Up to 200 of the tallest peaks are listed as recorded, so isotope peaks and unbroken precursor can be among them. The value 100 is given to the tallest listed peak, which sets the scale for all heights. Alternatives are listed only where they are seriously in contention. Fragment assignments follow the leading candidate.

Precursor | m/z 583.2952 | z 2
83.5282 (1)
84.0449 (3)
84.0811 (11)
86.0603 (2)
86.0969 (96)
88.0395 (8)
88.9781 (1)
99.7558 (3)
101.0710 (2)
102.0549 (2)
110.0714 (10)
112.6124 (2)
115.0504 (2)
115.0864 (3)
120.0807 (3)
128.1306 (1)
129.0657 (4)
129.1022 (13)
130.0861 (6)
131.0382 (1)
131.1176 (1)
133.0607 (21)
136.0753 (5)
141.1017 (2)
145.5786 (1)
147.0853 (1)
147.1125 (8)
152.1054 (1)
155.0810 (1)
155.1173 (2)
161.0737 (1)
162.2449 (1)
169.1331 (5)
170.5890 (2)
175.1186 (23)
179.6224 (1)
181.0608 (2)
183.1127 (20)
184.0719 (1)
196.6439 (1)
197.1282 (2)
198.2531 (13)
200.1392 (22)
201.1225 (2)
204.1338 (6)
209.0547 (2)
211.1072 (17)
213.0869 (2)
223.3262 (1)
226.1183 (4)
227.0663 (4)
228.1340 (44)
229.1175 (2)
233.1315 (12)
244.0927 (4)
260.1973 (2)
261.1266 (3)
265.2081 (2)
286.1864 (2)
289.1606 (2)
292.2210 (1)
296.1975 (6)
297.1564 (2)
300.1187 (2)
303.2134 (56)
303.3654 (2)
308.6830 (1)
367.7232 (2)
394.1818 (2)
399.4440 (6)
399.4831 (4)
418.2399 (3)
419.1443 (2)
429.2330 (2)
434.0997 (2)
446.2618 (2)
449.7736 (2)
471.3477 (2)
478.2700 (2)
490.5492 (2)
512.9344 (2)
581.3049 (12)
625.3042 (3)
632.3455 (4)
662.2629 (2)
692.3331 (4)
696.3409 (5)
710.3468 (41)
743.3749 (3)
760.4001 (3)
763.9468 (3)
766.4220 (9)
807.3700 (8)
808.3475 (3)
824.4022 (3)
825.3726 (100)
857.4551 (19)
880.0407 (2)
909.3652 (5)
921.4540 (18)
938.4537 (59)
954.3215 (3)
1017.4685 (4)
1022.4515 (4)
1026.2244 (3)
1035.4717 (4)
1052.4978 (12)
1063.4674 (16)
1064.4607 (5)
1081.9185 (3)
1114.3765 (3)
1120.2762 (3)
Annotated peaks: y1 +R 175.1186; y2 +K 303.2134; y3 +D 418.2399; y4 +Y 581.3049; y5 +E 710.3468; y6 +D 825.3726; y7 +I 938.4537; y8 +N 1052.4978; b2 +LN 228.1340; y2-NH3 286.1864; y5-H2O 692.3331; y6-NH3 808.3475; y8-NH3 1035.4717; b2-NH3 211.1072; a2 200.1392; int. ID-CO 201.1225; int. ID 229.1175; imm(E-H2O) 84.0449; imm(K-NH3) 84.0811; imm(L/I) 86.0969; imm(D) 88.0395; imm(E) 102.0549; imm(Y) 136.0753
Candidate peptides:
  LNIDEYDKR, probability 0.99
PTMs: none; Molecular formula: C50H80N14O18; Theoretical neutral mass: 1164.5775 Da; Matched intensity: 59%; Cleavages seen: 8 of 8; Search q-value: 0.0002
Probably mixed in: DQPQAM[Oxidation]SMLK, 2+, precursor 582.77. Ions: y1 147.1125; b2 244.0927; y2 260.1973; y4 478.2700; y5 625.3042; y6 696.3409; y7 824.4022; y8 921.4540

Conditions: Organism of origin: Schistosoma mansoni. Recorded for this sample: material: esophageal fragment of adult worm; time: adult, 45 days after mouse infection. The digest was prepared with trypsin. The instrument in this experiment was Q Exactive HF.